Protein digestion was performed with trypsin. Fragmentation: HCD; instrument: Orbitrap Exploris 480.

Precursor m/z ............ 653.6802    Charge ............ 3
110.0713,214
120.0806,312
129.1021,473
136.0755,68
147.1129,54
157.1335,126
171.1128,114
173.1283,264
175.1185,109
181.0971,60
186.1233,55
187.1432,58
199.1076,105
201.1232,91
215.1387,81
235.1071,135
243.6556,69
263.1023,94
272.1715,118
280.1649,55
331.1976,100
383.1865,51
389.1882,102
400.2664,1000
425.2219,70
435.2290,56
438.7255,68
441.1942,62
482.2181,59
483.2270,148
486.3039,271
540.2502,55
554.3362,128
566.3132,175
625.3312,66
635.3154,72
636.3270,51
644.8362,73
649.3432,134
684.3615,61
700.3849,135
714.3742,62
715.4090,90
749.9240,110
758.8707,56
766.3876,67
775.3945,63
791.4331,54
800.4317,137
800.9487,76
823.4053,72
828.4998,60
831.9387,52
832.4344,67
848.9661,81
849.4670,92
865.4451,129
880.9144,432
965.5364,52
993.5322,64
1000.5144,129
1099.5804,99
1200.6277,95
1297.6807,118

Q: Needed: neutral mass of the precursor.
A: Result 1958.019 Da; calc: (m/z − 1.00728) × 3.

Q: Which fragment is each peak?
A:
147.11 y1 +K
400.27 y3 +PR
715.41 y6 +TVD
828.50 y7 +L
965.54 y8 +H
700.38 y12(2+)
749.92 y13(2+) +V
800.43 y14(2+) +T
848.97 y15(2+) +P
566.31 y15(3+)
263.10 b2 +FD
129.10 y1-H2O
791.43 y14-H2O(2+)
235.11 a2
110.07 imm(H)
120.08 imm(F)
849.47 y15(2+) isotope

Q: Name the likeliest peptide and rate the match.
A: FDPTVTVSFHLTVDPRK, probable, 90%